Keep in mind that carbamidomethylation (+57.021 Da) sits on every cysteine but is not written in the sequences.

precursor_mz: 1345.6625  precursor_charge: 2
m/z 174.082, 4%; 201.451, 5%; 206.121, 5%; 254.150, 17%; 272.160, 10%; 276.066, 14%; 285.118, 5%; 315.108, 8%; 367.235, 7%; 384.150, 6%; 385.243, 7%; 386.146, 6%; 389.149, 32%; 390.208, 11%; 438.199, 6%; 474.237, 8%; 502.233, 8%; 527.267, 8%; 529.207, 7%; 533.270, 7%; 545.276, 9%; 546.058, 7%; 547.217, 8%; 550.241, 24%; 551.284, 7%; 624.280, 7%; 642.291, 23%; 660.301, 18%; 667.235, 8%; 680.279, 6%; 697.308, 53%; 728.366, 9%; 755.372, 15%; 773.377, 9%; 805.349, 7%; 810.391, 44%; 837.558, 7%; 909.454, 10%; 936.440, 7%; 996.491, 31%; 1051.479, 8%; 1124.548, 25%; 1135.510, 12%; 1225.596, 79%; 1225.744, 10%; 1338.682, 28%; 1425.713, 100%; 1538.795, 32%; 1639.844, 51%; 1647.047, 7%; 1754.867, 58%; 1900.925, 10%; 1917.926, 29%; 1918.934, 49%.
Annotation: y12 = 1425.713, y10 = 1225.596, y15 = 1754.867, y5 = 697.308, y14 = 1639.844, y16 M+1 = 1918.934, y6 = 810.391, y13 = 1538.795, int(LCD) = 389.149, y8 = 996.491, y16 = 1917.926, y11 = 1338.682, y9 = 1124.548, y4 = 550.241, b6-18 = 642.291, b6 = 660.301, b3-18 = 254.150, b7-18 = 755.372, int(CD) = 276.066, y3 = 390.208, b3 = 272.160, y7 = 909.454, b7 = 773.377, b5 = 545.276, b5-18 = 527.267, int(LCDL) = 502.233, b9 = 1051.479, b4-18 = 367.235, b8 = 936.440, b4 = 385.243, y5-17 = 680.279
Best candidate: LGTLCDLYDTLSITQSVIFCNTR
Probability correct: 99%
Mods: only the fixed ones; Calculated mass: 2689.3091 Da; Backbone bonds with an ion: 18 of 22; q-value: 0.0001; Residues whose order the peaks leave open: L1-T3, N21-R23

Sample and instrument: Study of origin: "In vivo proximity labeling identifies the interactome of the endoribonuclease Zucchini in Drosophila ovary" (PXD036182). The sample was taken from Drosophila melanogaster. Conditions of this sample: material: ovary; genotype: transgenic Zucchini-TurboID; treatment: bait: Zucchini-TurboID; extract: streptavidin-enriched biotinylated peptides. The peptides result from digestion with trypsin. Acquisition: HCD on Orbitrap Eclipse.